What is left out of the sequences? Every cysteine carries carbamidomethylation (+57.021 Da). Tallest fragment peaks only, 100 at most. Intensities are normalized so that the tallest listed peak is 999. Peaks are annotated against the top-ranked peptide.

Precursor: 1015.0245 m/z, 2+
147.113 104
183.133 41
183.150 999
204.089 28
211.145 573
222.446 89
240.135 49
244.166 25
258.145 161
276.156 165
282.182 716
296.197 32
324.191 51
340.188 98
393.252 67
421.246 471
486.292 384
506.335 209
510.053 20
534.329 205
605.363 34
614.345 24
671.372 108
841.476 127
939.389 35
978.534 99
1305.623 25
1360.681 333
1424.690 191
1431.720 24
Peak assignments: y1 147.113; y2-H2O 258.145; y2 276.156; int. PLA 282.182; a3 296.197; b3 324.191; int. PIE 340.188; a4 393.252; b4 421.246; y4 486.292; a5 506.335; b5 534.329; b6 605.363; y6 614.345; y7 671.372; y9 841.476; y10 978.534; y14-CH4SO 1360.681; y14 1424.690; y15-CH4SO 1431.720
Best candidate: [-17.0265]-QLVPLAPSM[+15.9949]DHGLGGAPIEK 0.99
Modifications: cyclisation to pyroglutamate on the N-terminus and oxidation on M9 | Elemental formula: C90H145N23O28S | Theoretical neutral mass: 2028.0350 Da | Protein's organism: Sordaria macrospora | Observed mass: 2028.034 Da

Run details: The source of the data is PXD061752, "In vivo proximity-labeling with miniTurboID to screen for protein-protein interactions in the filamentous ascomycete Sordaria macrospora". In terms of species, the sample is from Sordaria macrospora. Proximity labeling (BioID) with a smaller miniTurboID biotin ligase was tested in the filamentous fungus Sordaria macrospora, using the STRIPAK interactor SCI1 as bait. Strains expressing SCI1-TurboID, SCI1-miniTurboID (complementing a sci1 deletion) or free TurboID (control) were grown in three biological replicates, and biotinylated proteins were enriched and identified by label-free LC-MS. The sample: material: mycelium, biotin affinity-enriched proteins; medium: Biomalt maize medium. The protease used was trypsin. Acquisition instrument: Q Exactive HF. Note that fragments of known charge are reported as if singly charged.